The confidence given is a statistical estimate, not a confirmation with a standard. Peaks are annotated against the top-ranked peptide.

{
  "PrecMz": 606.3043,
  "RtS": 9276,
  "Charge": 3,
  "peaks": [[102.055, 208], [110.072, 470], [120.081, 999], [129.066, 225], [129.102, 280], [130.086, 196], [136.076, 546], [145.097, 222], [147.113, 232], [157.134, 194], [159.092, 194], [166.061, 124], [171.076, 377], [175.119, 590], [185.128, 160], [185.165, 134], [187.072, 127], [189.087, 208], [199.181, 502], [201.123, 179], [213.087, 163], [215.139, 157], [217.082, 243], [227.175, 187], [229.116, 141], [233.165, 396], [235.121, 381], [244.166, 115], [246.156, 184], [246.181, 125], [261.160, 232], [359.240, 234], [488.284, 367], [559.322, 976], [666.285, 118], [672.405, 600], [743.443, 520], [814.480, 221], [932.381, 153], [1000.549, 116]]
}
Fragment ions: 102.055 [a1], 175.119 [y1], 213.087 [b2-18], 246.156 [y2], 359.240 [y3], 488.284 [y4], 559.322 [y5], 672.405 [y6], 743.443 [y7], 814.480 [y8], 932.381 [b9], 1000.549 [y10]
Assignment: ETLDSDGVDAAALAELAR (0.99)
Mods: none; Elemental formula: C75H125N21O31; Theoretical neutral mass: 1815.8850 Da; Intensity explained: 37%; Bonds covered: 10 of 17; Protein's organism: Homo sapiens

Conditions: The biological source of the sample is Homo sapiens. Digestion: trypsin. Fragmentation technique: HCD.